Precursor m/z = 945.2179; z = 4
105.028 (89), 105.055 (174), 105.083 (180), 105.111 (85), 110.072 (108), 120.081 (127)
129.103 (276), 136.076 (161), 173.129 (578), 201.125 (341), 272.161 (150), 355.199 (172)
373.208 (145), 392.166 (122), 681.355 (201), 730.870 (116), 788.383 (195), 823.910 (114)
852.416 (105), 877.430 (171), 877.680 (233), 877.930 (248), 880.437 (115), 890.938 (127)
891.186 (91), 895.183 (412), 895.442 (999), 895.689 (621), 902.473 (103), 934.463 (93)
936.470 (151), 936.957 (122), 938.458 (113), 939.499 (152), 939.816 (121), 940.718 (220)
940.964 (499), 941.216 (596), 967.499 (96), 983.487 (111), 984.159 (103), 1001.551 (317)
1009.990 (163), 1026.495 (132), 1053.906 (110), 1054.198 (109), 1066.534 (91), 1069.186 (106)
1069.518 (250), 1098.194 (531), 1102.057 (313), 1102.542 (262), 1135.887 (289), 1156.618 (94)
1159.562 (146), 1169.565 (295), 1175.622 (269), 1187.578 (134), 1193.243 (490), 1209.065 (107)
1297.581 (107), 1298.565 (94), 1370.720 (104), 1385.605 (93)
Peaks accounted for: 110.072 (imm(H)) | 173.129 (a(2)) | 201.125 (b(2)) | 272.161 (b(3)) | 355.199 (b(4)-H2O) | 373.208 (b(4)) | 681.355 (y(13)^2) | 730.870 (b(13)^2) | 788.383 (b(14)^2) | 823.910 (b(15)^2) | 877.430 (y(32)^4) | 877.680 (y(32)^4+i) | 877.930 (y(32)^4+2i) | 880.437 (b(16)^2) | 895.183 (y(33)^4) | 895.442 (y(17)^2) | 939.499 (a(9)) | 940.718 (precursor-H2O^4) | 940.964 (precursor-NH3^4) | 941.216 (precursor-NH3^4+i) | 967.499 (b(9)) | 983.487 (y(27)^3) | 1009.990 (y(19)^2) | 1026.495 (y(28)^3) | 1066.534 (y(20)^2) | 1069.186 (y(29)^3) | 1069.518 (y(29)^3+i) | 1098.194 (y(30)^3) | 1102.057 (y(21)^2) | 1135.887 (y(31)^3) | 1159.562 (y(22)^2) | 1169.565 (y(32)^3) | 1193.243 (y(33)^3) | 1209.065 (b(22)^2)
Match: SIATLSQEHERAHDAINDAVEEVRGIANATESGMR - probable, 90%
Share of listed intensity explained: 66%
Cleavages seen: 14 of 34
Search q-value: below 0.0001
Order not shown by the fragments: S1-I2, E10-H13, N17-D18, A19-E22, V23-R35

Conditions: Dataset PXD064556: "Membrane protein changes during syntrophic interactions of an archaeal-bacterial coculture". Species listed for the study: Nitratidesulfovibrio vulgaris str. Hildenborough and Methanococcus maripaludis S2. The sample: material: whole cells; medium: CCMA medium, anaerobic, 37 °C; time: stationary phase. Cleavage enzyme: trypsin. Acquisition: HCD on Orbitrap Exploris 480.